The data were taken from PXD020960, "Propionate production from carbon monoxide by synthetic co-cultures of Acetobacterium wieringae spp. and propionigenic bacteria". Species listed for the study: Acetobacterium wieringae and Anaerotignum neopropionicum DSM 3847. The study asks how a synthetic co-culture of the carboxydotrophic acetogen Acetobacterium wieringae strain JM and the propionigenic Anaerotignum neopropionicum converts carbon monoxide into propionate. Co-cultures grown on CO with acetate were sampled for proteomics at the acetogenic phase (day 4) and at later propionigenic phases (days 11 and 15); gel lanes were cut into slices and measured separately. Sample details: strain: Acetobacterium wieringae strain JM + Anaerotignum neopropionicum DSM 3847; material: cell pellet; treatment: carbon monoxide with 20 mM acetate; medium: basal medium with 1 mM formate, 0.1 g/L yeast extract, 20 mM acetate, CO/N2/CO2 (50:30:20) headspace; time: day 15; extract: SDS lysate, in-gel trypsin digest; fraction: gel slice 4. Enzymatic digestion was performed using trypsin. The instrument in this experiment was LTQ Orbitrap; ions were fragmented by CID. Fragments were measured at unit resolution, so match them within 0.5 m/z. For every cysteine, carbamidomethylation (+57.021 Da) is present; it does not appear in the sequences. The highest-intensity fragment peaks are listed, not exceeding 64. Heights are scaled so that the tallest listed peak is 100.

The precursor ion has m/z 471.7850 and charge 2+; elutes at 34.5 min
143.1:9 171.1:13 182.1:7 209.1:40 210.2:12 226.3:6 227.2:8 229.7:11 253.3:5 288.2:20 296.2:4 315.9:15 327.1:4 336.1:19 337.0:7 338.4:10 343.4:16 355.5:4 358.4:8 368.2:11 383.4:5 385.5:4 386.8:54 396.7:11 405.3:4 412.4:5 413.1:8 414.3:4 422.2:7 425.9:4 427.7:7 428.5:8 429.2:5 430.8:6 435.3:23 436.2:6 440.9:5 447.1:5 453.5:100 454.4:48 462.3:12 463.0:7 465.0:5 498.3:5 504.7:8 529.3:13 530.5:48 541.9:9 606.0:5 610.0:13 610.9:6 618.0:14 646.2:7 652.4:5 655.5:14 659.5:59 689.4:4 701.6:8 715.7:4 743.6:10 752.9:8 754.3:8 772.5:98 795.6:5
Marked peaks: y(6) = 772.5; y(5) = 659.5; y(6) 2+ = 386.8; y(4) = 530.5; y(2) = 288.2; b(6) = 655.5; b(2) = 171.1; a(2) = 143.1; y(3)-H2O = 383.4
Best match: AVIEELIR, confident
Theoretical neutral mass: 941.5546 Da; Precursor error: +0.9 ppm; Intensity explained: 35%; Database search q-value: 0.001; Protein match: Endosialidase (CLNEO_14300, A0A136WGI6); Residues: 2-9; Organism: Anaerotignum neopropionicum; Neutral mass: 941.555 Da; Order not fixed by the main ion series: A1-V2, E5-L6, I7-R8